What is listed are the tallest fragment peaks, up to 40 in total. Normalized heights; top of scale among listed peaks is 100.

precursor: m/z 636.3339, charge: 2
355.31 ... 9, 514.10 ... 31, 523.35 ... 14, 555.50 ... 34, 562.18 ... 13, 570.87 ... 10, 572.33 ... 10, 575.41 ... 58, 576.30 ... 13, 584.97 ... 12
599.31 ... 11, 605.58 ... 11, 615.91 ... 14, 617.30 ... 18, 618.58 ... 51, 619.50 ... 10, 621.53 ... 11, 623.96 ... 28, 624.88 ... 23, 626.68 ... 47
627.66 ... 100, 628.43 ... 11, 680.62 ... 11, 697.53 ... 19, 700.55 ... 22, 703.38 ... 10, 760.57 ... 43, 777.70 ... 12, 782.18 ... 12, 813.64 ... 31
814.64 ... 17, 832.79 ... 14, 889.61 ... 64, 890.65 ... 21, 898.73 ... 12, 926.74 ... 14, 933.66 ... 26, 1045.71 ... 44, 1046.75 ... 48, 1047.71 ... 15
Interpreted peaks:
599.31	y6
700.55	y7 +T
813.64	y8 +I
926.74	y9 +I
572.33	b6
1045.71	b11
627.66	parent-H2O^2
814.64	y8 isotope
Ranking:
#1 NSGSIITTASIAH [tentative]
Neutral mass: 1270.653 Da

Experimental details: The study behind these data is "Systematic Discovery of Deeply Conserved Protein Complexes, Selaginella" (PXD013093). Sampled organism(s): Selaginella moellendorffii. Conditions of this sample: run type: fraction series; material: green tissue; extract: native protein extract, size exclusion chromatography; fraction: SEC fraction 26. Digestion enzyme: trypsin. Data acquired on Orbitrap Fusion Lumos. Fragment tolerance: 0.5 m/z.